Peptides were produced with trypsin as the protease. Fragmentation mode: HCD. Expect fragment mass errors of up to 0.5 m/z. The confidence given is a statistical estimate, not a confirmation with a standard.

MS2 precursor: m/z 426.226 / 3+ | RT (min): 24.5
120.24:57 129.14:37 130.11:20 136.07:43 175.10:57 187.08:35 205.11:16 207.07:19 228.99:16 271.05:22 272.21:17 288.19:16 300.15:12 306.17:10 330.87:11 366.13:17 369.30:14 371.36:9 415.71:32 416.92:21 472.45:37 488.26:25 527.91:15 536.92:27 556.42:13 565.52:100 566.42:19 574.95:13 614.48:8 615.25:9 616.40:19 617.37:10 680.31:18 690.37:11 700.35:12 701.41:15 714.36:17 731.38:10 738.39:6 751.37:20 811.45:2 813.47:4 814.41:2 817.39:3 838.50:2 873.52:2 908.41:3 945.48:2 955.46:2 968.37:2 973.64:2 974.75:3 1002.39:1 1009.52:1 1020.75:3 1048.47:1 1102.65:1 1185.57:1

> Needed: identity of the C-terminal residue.
Arginine (R)

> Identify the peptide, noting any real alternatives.
FGELVAEEARR
Confidence in the match: 0.99
Could also be: none in contention

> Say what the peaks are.
y1 175.10 | y5^2 330.87 | y6 731.38 | y6^2 366.13 | y7^2 415.71 | y8^2 472.45 | y9^2 536.92 | y10^2 565.52 | b2 205.11 | b10 1102.65 | y6-NH3 714.36 | y7-NH3 813.47 | y9-H2O^2 527.91 | y10-H2O^2 556.42 | b2-H2O 187.08 | b6-H2O^2 300.15 | a3 306.17 | Imm-F 120.24 | y7-NH3+i 814.41

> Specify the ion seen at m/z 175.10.
m/z 175.10 is labelled y1, which refers to the last residue (R), charge 1+.

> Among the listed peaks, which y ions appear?
y1, y5, y6, y7, y8, y9 and y10.

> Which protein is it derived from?
ATP-binding cassette sub-family D member 1 (Abcd1, P48410), residues 265 to 275.

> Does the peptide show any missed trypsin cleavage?
It contains 1, located after R10.